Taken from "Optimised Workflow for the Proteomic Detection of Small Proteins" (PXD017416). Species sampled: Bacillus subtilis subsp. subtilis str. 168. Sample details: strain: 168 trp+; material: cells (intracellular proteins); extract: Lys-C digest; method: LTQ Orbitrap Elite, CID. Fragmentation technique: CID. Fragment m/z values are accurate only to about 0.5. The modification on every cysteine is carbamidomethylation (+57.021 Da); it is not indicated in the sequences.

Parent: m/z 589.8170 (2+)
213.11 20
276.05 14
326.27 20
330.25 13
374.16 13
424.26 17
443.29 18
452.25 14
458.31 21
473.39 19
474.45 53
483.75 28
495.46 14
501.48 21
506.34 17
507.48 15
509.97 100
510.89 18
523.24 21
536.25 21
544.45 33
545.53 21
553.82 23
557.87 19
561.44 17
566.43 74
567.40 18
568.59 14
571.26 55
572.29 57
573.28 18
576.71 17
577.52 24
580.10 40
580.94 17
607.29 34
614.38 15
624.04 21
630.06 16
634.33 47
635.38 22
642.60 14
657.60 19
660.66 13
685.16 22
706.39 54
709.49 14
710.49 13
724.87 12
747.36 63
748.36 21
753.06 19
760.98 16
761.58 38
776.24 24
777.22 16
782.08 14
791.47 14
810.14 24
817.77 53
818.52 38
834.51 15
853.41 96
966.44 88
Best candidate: VLLFVTDN[+0.9840]EK
Probability correct: 95%
PTMs: deamidation on N8 | Formula: C54H87N11O18 | Bond coverage: 6 of 9 | Protein's organism: Bacillus subtilis | Neutral mass: 1177.619 Da
Fragment annotation:
213.11	b(2)
276.05	y(2)
326.27	b(3)
374.16	y(3)-NH3
473.39	b(4)
483.75	y(8)(2+)
506.34	y(4)
572.29	b(5)
573.28	b(5) M+1
607.29	y(5)
706.39	y(6)
853.41	y(7)
966.44	y(8)